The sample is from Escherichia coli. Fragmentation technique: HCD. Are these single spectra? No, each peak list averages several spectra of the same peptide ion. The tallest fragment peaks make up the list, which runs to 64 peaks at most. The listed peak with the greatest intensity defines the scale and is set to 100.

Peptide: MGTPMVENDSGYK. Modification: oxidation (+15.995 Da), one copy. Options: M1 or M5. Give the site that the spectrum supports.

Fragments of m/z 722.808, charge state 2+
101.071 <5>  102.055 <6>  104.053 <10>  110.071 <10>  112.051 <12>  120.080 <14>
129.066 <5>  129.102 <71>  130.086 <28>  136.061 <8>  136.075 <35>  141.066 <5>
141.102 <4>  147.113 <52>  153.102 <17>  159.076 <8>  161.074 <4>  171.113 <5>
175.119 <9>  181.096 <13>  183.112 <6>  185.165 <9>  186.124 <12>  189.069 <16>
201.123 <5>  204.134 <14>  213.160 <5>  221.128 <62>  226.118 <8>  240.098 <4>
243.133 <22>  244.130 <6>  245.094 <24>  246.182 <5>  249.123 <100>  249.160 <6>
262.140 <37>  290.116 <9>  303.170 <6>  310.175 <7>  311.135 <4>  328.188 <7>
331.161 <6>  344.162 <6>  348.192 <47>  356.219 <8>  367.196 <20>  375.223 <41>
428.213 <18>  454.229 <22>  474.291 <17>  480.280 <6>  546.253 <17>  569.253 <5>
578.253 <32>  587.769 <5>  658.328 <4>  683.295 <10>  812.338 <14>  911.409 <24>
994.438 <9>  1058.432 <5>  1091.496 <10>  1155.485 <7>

It is M5, and not M1, that fits b2 at 189.069, b3 at 290.116 and y10(2+) at 578.253. The answer is M5, corresponding to MGTPM[Oxidation]VENDSGYK.

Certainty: very strong, 99%
Fragment matches:
  147.113 y1 +K
  310.175 y2 +Y
  367.196 y3 +G
  454.229 y4 +S
  569.253 y5 +D
  683.295 y6 +N
  812.338 y7 +E
  911.409 y8 +V
  1058.432 y9 +M[Oxidation]
  1155.485 y10 +P
  578.253 y10(2+)
  189.069 b2 +MG
  290.116 b3 +T
  129.102 y1-H2O
  130.086 y1-NH3
  994.438 y9-CH4SO
  1091.496 y10-CH4SO
  546.253 y10-CH4SO(2+)
  161.074 a2
  344.162 PM[Oxidation]V internal
  102.055 E immonium
  104.053 M immonium
  136.075 Y immonium